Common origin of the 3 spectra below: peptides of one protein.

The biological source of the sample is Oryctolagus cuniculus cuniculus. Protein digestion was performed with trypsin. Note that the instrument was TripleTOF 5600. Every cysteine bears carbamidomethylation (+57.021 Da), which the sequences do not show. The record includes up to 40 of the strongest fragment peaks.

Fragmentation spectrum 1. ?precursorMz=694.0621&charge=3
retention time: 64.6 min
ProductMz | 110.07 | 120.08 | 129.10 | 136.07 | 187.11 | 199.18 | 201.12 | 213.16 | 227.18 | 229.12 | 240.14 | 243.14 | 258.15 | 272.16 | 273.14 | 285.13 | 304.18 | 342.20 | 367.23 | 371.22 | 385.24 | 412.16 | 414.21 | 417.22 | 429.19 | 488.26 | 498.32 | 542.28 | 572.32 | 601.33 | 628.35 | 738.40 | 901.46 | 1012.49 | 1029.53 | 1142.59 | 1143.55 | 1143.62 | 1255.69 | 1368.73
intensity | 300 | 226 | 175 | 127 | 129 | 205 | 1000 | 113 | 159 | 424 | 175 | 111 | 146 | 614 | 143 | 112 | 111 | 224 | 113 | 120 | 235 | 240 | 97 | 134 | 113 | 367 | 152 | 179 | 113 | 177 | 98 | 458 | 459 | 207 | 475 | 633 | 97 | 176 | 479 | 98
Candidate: DLIVSALLLIQYHLAQGGR
Probability: 0.90
Assignments:
110.07 → immonium H
136.07 → immonium Y
187.11 → int VS
201.12 → a2
213.16 → int IV
229.12 → b2
272.16 → int SAL
342.20 → b3
371.22 → int IVSA
385.24 → int SALL
414.21 → int YHL
417.22 → y4
488.26 → y5
601.33 → y6
628.35 → y11 2+
738.40 → y7
901.46 → y8
1012.49 → y9-NH3
1029.53 → y9
1142.59 → y10
1255.69 → y11

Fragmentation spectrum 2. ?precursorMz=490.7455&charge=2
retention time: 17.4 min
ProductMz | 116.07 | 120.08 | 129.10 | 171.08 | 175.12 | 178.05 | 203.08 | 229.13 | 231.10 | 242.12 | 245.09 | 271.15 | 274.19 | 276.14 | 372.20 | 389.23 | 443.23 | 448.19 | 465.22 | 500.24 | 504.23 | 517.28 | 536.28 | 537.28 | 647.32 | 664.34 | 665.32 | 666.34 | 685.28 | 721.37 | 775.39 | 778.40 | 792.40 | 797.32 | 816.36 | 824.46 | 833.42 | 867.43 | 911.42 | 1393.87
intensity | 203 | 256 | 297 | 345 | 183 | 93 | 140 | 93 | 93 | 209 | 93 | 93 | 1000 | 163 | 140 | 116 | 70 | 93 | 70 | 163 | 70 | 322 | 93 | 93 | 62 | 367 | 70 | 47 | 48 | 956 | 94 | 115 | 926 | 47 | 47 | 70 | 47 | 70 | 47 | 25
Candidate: STAGFQDVR
Probability: 0.99
Assignments:
120.08 → immonium F
171.08 → b2-H2O
175.12 → y1
274.19 → y2
448.19 → int GFQD
500.24 → y4-NH3
517.28 → y4
647.32 → y5-NH3
664.34 → y5
721.37 → y6
792.40 → y7

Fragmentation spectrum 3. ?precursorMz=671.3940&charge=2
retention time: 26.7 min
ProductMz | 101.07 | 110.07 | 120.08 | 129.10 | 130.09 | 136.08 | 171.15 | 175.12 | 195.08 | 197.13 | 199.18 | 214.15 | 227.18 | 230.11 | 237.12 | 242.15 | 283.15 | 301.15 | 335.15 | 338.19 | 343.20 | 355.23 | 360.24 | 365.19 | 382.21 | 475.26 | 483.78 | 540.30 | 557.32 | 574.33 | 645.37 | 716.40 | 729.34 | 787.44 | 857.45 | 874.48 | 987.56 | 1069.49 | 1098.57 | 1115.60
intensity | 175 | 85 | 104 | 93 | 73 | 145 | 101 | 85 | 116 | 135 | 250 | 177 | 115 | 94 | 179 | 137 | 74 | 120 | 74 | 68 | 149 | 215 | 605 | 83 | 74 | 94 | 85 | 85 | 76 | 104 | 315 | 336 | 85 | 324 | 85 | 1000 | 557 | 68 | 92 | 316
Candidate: LLQLSAAAVDKGR
Probability: 0.99
Assignments:
175.12 → y1
199.18 → a2
214.15 → int LQ-CO
227.18 → b2
230.11 → int SAA
242.15 → int LQ
301.15 → int DKG
355.23 → b3
360.24 → y3
475.26 → y4
574.33 → y5
645.37 → y6
716.40 → y7
787.44 → y8
857.45 → y9-NH3
874.48 → y9
987.56 → y10
1098.57 → y11-NH3
1115.60 → y11

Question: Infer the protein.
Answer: A-kinase anchoring protein 3 (AKAP3, G1SGI7).

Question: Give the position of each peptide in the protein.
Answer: STAGFQDVR (61-69), DLIVSALLLIQYHLAQGGR (556-574), LLQLSAAAVDKGR (833-845).

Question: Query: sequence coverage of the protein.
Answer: Covered residues: 41/883 (5%).